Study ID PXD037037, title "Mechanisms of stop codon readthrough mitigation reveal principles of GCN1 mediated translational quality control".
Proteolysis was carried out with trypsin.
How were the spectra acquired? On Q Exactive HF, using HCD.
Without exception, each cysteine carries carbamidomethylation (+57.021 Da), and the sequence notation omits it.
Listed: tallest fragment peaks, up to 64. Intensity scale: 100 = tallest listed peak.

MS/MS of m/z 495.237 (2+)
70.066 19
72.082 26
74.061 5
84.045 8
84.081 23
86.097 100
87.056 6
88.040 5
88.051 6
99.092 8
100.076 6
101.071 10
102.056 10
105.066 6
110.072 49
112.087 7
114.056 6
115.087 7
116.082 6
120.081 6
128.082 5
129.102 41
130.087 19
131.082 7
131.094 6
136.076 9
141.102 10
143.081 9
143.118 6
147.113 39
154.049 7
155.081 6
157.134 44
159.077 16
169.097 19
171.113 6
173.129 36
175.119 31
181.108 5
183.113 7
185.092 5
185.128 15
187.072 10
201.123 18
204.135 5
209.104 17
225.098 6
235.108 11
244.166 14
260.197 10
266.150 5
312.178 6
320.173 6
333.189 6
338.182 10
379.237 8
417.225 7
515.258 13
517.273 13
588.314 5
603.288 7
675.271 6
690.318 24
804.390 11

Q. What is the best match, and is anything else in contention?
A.
- DAISADNQR [near certain]

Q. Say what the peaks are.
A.
Imm-L/I 86.097
y1 175.119
y6 690.318
a2 159.077
b2 187.072
Imm-Q 101.071
Imm-Q-NH3 84.045
y3 417.225
y5 603.288
Imm-R-NH3 112.087
Imm-N 87.056
a1 88.040

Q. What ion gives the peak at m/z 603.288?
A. The ion y5 accounts for m/z 603.288: the last 5 residues (ADNQR), charge 1+.

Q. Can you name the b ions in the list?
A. b2.